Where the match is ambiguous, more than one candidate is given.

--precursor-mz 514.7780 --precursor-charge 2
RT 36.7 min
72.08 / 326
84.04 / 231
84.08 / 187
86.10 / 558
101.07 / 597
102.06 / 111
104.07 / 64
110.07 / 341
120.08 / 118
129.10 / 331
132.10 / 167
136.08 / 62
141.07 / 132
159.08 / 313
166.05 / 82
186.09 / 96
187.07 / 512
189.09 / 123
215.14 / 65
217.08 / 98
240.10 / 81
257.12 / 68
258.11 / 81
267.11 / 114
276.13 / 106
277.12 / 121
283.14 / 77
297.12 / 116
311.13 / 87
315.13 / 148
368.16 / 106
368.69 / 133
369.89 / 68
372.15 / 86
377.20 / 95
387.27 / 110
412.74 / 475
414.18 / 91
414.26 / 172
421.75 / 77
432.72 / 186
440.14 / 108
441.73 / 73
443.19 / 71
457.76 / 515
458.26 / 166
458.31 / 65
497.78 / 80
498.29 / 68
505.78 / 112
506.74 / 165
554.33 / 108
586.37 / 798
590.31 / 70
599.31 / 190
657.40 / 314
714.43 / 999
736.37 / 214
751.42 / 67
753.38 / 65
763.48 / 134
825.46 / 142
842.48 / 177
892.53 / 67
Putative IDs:
  GEQGAAGARVL	99%
Mods: none
Formula: C42H73N15O15
Share of listed intensity explained: 53%
Backbone bonds with an ion: 7 of 10
Protein's organism: Homo sapiens
Neutral mass: 1027.541 Da
Stretches of unproven order: G1-E2, A6-G7, R9-V10
Assignments: 132.10 y1, 387.27 y3, 458.31 y4, 586.37 y6, 657.40 y7, 714.43 y8, 842.48 y9, 421.75 y9²⁺, 187.07 b2, 315.13 b3, 372.15 b4, 443.19 b5, 825.46 y9-NH3, 297.12 b3-H2O, 159.08 a2, 505.78 precursor-H2O²⁺, 186.09 int. QG, 240.10 int. EQ-H2O, 257.12 int. QGA, 258.11 int. EQ, 72.08 imm V, 84.04 imm E-H2O, 86.10 imm L/I, 101.07 imm Q, 102.06 imm E

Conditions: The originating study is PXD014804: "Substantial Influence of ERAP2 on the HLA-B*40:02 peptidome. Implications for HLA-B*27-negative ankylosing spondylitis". Organism(s): Homo sapiens. The peptides under study were measured in the absence of a protease digestion step. Run on Q Exactive, fragmented with HCD.